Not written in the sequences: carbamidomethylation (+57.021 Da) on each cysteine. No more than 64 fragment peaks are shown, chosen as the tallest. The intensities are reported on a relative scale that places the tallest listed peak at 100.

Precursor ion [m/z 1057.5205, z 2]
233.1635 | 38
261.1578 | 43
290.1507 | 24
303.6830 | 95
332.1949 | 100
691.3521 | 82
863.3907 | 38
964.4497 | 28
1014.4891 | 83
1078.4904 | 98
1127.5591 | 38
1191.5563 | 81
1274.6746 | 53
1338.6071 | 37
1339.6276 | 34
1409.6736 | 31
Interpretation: IFAASTNAFINTGDGLGM[Oxidation]AAR
Est. probability: 90%
Precursor error: +0.1 ppm | Explained intensity: 72% | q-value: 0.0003 | Precursor neutral mass: 2113.026 Da | Order not fixed by the main ion series: I1-F2, A4-N7, A8-F9, G13-D14, G15-R21
Peak annotations:
233.1635	a2
261.1578	b2
290.1507	internal FAA
332.1949	b3
691.3521	y7
863.3907	y9
964.4497	y10
1014.4891	y11-CH4SO
1078.4904	y11
1191.5563	y12
1409.6736	y14

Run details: Material from Burkholderia sp. H5.7(2011) was analysed. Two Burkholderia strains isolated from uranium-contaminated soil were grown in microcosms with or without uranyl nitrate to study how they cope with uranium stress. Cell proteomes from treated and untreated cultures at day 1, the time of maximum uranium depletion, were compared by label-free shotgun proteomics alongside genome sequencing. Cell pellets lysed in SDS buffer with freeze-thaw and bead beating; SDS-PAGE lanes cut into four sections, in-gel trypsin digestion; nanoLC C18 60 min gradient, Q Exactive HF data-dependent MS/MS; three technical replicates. Recorded for this sample: strain: SRS-46; genome: SAMN08567954; material: cells; treatment: untreated (no uranium); dose: 0 µM uranium; time: 1 day; medium: 4 M medium with 0.04% yeast extract. The sample was digested using trypsin.